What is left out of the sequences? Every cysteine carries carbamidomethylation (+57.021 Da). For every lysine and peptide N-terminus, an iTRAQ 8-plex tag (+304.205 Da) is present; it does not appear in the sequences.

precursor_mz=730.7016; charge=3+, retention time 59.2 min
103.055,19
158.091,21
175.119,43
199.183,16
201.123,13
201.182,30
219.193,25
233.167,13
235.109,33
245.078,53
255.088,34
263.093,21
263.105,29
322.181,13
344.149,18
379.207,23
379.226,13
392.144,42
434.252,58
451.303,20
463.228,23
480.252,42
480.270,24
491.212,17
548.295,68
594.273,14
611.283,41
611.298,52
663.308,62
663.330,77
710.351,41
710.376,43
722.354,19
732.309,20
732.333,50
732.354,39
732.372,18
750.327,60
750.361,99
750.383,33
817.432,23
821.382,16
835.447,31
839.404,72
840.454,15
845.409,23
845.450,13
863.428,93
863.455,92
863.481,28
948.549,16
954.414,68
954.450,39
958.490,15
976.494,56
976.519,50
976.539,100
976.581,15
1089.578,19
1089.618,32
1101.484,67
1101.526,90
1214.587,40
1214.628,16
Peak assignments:
y1-NH3	158.091
y1	175.119
int. SL	201.123
int. DE	245.078
y2	322.181
y3	379.207
int. FDE	392.144
b1	434.252
y4-NH3	463.228
y4	480.252
int. FDEV	491.212
b2	548.295
y5-NH3	594.273
y5	611.298
b3	663.330
y6	710.376
b4-H2O	732.354
b4	750.361
y7-H2O	821.382
a5	835.447
y7	839.404
b5	863.428
y8	954.450
b6	976.519
b7	1089.618
y9	1101.484
y10	1214.587
Sequence: ENDSLLIFDEVMTGFR
How sure: very high
Alternative assignments: -
Modifications: only the fixed ones
Chemical formula: C90[13C]7H152N23[15N]O31S
Precursor error: -6.9 ppm
Cleavages seen: 15 of 15
Source protein: glutamate-1-semialdehyde 2,1-aminomutase (Ahy_B06g079795, A0A444YG97)
Residues: 278-293
Neutral mass: 2189.083 Da

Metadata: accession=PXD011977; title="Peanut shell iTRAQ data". Species of origin: Arachis hypogaea. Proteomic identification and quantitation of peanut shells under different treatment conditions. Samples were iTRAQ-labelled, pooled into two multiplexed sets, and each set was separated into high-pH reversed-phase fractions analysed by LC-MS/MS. The sample: run type: fraction series; material: shell; extract: high-pH reversed-phase peptide fraction; itraq channels: mixed treatment conditions. The protease used was trypsin. The experiment used TripleTOF 5600 as its mass spectrometer.